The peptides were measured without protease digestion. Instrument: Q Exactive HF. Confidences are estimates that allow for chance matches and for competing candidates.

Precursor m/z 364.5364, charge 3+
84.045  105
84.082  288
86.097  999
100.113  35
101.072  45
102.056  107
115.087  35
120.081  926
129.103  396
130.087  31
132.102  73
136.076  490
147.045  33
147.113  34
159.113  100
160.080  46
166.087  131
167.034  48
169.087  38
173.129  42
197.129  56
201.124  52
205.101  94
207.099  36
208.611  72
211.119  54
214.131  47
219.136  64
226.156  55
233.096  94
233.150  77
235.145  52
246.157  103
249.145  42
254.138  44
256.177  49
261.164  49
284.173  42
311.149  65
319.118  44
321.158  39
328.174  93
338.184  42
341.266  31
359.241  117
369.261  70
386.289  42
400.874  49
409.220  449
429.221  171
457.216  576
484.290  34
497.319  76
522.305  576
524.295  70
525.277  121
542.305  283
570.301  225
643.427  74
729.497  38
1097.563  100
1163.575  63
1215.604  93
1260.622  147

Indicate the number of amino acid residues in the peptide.
It contains 9 residues.

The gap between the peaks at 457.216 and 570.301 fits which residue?
Observed difference: 113.085. Matching residue: leucine or isoleucine (L/I). Residue mass: 113.084.

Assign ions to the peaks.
{"y2": 338.184, "y3": 409.220, "y4": 522.305, "b2": 214.131, "b3": 328.174, "b4": 457.216, "b5": 570.301, "y2-NH3": 321.158, "b3-NH3": 311.149, "a4": 429.221, "a5": 542.305, "imm. E-H2O": 84.045, "imm. L/I": 86.097, "imm. E": 102.056, "imm. Y": 136.076}

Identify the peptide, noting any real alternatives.
GRNELIARY (0.99)

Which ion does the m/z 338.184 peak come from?
That peak, m/z 338.184, is y2: the last 2 residues (RY), charge 1+.